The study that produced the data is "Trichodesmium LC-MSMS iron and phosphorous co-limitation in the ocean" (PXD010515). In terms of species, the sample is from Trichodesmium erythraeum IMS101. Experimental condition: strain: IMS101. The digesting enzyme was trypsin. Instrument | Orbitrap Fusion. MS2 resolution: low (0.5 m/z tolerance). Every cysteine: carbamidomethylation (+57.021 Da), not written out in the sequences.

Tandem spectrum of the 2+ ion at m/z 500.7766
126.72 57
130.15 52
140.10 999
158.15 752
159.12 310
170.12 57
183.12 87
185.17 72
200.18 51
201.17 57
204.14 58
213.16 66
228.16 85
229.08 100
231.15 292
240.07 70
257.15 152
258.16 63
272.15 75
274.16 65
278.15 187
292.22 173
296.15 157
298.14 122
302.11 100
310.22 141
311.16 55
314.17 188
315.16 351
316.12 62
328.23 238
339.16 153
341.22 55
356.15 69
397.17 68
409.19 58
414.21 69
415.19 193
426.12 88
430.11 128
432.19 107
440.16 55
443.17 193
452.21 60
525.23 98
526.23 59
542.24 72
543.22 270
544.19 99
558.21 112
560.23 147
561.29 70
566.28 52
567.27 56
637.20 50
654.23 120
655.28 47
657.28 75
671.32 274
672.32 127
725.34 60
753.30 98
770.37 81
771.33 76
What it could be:
  LDWQQVLV (very high)
Calculated mass: 999.5389 Da | Intensity explained: 23% | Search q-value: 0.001 | Source protein: Threonine synthase (Tery_4348, Q10WN4) | Position in protein: 430-437 | Species: Trichodesmium erythraeum | Measured neutral mass: 999.539 Da
Ion assignments:
126.72 57 n/a
130.15 52 n/a
140.10 999 n/a
158.15 752 n/a
159.12 310 n/a
170.12 57 n/a
183.12 87 n/a
185.17 72 n/a
200.18 51 n/a
201.17 57 a(2)
204.14 58 n/a
213.16 66 y(2)-H2O
228.16 85 n/a
229.08 100 b(2)
231.15 292 y(2)
240.07 70 n/a
257.15 152 n/a
258.16 63 n/a
272.15 75 n/a
274.16 65 n/a
278.15 187 n/a
292.22 173 n/a
296.15 157 n/a
298.14 122 n/a
302.11 100 n/a
310.22 141 n/a
311.16 55 n/a
314.17 188 n/a
315.16 351 n/a
316.12 62 n/a
328.23 238 n/a
339.16 153 n/a
341.22 55 n/a
356.15 69 n/a
397.17 68 b(3)-H2O
409.19 58 n/a
414.21 69 n/a
415.19 193 b(3)
426.12 88 n/a
430.11 128 n/a
432.19 107 n/a
440.16 55 n/a
443.17 193 n/a
452.21 60 n/a
525.23 98 b(4)-H2O
526.23 59 n/a
542.24 72 n/a
543.22 270 b(4)
544.19 99 b(4) M+1
558.21 112 n/a
560.23 147 n/a
561.29 70 n/a
566.28 52 n/a
567.27 56 n/a
637.20 50 n/a
654.23 120 b(5)-NH3
655.28 47 b(5)-NH3 M+1
657.28 75 n/a
671.32 274 b(5)
672.32 127 b(5) M+1
725.34 60 n/a
753.30 98 b(6)-NH3
770.37 81 b(6)
771.33 76 n/a